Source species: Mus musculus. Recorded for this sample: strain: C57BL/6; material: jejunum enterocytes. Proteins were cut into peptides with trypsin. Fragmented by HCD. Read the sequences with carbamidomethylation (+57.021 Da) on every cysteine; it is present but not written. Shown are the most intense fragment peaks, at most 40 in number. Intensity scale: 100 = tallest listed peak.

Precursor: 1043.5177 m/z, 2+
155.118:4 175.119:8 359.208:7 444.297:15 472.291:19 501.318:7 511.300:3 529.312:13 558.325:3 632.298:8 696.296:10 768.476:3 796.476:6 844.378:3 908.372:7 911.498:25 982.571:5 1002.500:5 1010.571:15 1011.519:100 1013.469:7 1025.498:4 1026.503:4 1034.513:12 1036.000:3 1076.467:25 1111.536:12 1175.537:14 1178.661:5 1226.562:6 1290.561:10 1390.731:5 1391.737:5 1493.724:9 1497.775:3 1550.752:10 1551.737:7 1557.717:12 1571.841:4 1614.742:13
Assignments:
- 175.119: y(1) +R
- 696.296: y(6)
- 908.372: y(8) +PD
- 1076.467: y(10) +PA
- 1175.537: y(11) +V
- 1290.561: y(12) +D
- 1557.717: y(15) +PGI
- 1614.742: y(16) +G
- 155.118: b(1) +(+26)-K
- 359.208: b(3) +GF
- 472.291: b(4) +I
- 529.312: b(5) +G
- 796.476: b(8) +PGI
- 911.498: b(9) +D
- 1010.571: b(10) +V
- 1178.661: b(12) +PA
- 1390.731: b(14) +PD
- 632.298: y(6)-64
- 844.378: y(8)-64
- 1111.536: y(11)-64
- 1226.562: y(12)-64
- 1493.724: y(15)-64
- 1550.752: y(16)-64
- 511.300: b(5)-18
- 444.297: a(4)
- 501.318: a(5)
- 768.476: a(8)
- 982.571: a(10)
- 1011.519: precursor-64^2+
- 1034.513: precursor-18^2+
- 1391.737: b(14) 13C
Candidate: (+26)-KGFIGPGIDVPAPDM(ox)STGER
Probability correct: 0.85
Modifications: an acetaldehyde adduct on the N-terminus and oxidation on M15 | Calculated mass: 2085.0201 Da | Error: +0.4 ppm | Bond coverage: 10 of 19 | Organism: Mus musculus